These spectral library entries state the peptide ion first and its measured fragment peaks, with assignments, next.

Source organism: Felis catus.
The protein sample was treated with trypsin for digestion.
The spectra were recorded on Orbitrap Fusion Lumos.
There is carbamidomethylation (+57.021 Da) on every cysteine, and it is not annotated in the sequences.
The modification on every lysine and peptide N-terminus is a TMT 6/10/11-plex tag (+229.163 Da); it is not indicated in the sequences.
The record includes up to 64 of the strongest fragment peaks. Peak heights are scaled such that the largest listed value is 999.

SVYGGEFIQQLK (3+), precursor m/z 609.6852
101.071 51 Imm-Q
102.055 52 Imm-E
110.071 159
120.076 43
120.080 517 Imm-F
159.091 57
175.118 60
178.237 195
209.102 42
227.102 45
230.170 306 whole tag
233.164 65
239.112 64
240.097 67
242.150 54 internal IQ
244.091 48 internal GGE
248.181 46
317.201 47 b1
343.253 46
364.235 44
375.272 53
376.275 744 y1
416.269 106 b2
433.191 39
435.775 57
436.777 80
466.603 57
473.329 144
488.358 40
489.359 480 y2
537.830 65
556.781 43
560.361 50
560.808 64
574.302 42
576.369 55
577.373 243
579.334 112 b3
595.335 471
599.402 46
600.392 181 y3-17
607.368 50
617.417 300 y3
620.397 69
636.354 97 b4
644.866 67
693.376 179 b5
710.438 44
711.427 50
728.450 236 y4-17
734.040 60
745.476 272 y4
794.426 113 a6
821.417 119
822.418 999 b6
926.231 45
941.490 185 a7
968.482 79
969.486 868 b7
975.473 55
1024.725 42
1061.680 50
1082.568 216 b8
1139.879 49
Match confidence: secure